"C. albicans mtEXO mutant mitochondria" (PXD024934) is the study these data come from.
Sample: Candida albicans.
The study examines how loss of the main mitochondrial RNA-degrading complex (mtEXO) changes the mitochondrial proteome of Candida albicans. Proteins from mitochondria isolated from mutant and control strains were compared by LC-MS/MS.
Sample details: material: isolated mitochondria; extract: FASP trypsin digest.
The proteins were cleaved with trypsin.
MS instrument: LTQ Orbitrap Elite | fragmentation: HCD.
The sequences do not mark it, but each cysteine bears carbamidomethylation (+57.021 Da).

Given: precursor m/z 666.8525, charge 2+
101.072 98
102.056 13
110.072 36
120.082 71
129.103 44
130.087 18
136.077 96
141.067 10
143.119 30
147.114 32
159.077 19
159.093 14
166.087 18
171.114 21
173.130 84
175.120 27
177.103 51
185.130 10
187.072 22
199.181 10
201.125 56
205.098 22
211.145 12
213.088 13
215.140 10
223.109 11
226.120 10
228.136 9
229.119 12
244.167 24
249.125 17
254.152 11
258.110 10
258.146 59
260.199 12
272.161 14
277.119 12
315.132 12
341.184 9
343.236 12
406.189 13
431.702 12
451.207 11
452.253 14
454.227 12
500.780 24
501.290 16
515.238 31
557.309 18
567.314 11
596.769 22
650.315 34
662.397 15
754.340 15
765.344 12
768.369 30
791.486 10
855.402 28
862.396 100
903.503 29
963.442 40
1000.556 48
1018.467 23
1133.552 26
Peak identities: 147.114: y1 | 260.199: y2 | 662.397: y6 | 903.503: y9 | 452.253: y9^2+ | 1000.556: y10 | 500.780: y10^2+ | 205.098: b2 | 768.369: b8 | 129.103: y1-18 | 130.087: y1-17 | 343.236: y3-18 | 177.103: a2 | 254.152: internal-GTI-18 | 272.161: internal-GTI | 101.072: Imm-Q | 120.082: Imm-F
Match: GFQPPGSPFGTIK
Confidence in the match: very strong
Next best: nothing close
Mods: none; Formula: C63H93N15O17; Calculated monoisotopic mass: 1331.6874 Da; Mass error: +2.3 ppm; Cleavages seen: 7 of 12; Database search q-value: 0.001; Protein's organism: Candida albicans; Precursor neutral mass: 1331.690 Da
Probably co-isolated: SLGLTPDMIACR (2+), giving 175.120: y1 | 201.125: b2 | 258.146: b3 | 406.189: y3 | 650.315: y5 | 765.344: y6 | 862.396: y7 | 963.442: y8 | 1133.552: y10